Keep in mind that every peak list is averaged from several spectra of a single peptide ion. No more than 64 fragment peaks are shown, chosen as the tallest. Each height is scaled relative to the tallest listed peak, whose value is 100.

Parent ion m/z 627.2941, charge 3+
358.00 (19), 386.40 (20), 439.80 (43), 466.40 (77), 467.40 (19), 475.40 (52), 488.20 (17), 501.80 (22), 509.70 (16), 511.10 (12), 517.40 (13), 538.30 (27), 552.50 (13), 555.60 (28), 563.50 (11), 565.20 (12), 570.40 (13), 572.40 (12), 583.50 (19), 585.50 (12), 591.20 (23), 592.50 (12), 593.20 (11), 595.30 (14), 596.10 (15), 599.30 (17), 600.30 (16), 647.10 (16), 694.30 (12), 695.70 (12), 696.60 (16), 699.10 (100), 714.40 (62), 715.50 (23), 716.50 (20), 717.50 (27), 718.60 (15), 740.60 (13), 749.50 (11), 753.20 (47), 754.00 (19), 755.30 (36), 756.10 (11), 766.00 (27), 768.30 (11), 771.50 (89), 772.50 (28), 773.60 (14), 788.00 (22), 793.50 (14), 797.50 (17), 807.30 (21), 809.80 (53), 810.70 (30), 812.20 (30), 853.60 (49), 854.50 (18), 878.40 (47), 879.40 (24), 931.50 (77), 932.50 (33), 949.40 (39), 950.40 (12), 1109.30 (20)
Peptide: SPVDM(+15.99)FNAAC(+57.02)GPESLIR
Reliability: 90%
Modifications: oxidation on M5 and carbamidomethylation on C10; Molecular formula: C79H126N22O27S2; Calculated mass: 1878.8604 Da; Protein match: Inner membrane protein YagU (yagU, P0AAA1); Position in protein: 43-59; Residues whose order the peaks leave open: S1-N7, P12-E13
Fragment annotation:
358.00 19 ?
386.40 20 y7++
439.80 43 b8++
466.40 77 y8++
467.40 19 ?
475.40 52 b9++
488.20 17 y4
501.80 22 y9++
509.70 16 ?
511.10 12 ?
517.40 13 ?
538.30 27 ?
552.50 13 ?
555.60 28 ?
563.50 11 ?
565.20 12 ?
570.40 13 ?
572.40 12 ?
583.50 19 ?
585.50 12 ?
591.20 23 ?
592.50 12 ?
593.20 11 ?
595.30 14 ?
596.10 15 ?
599.30 17 ?
600.30 16 ?
647.10 16 ?
694.30 12 ?
695.70 12 ?
696.60 16 ?
699.10 100 ?
714.40 62 y6
715.50 23 y6 iso1
716.50 20 ?
717.50 27 ?
718.60 15 ?
740.60 13 b14++
749.50 11 ?
753.20 47 ?
754.00 19 ?
755.30 36 ?
756.10 11 ?
766.00 27 ?
768.30 11 ?
771.50 89 y7
772.50 28 y7 iso1
773.60 14 ?
788.00 22 b15-H2O++
793.50 14 ?
797.50 17 ?
807.30 21 b7
809.80 53 ?
810.70 30 ?
812.20 30 ?
853.60 49 b16++
854.50 18 ?
878.40 47 b8
879.40 24 b8 iso1
931.50 77 y8
932.50 33 y8 iso1
949.40 39 b9
950.40 12 b9 iso1
1109.30 20 ?

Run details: The origin of the sample is Escherichia coli. The peptide ions were fragmented by CID. Fragments were measured at unit resolution, so match them within 0.5 m/z.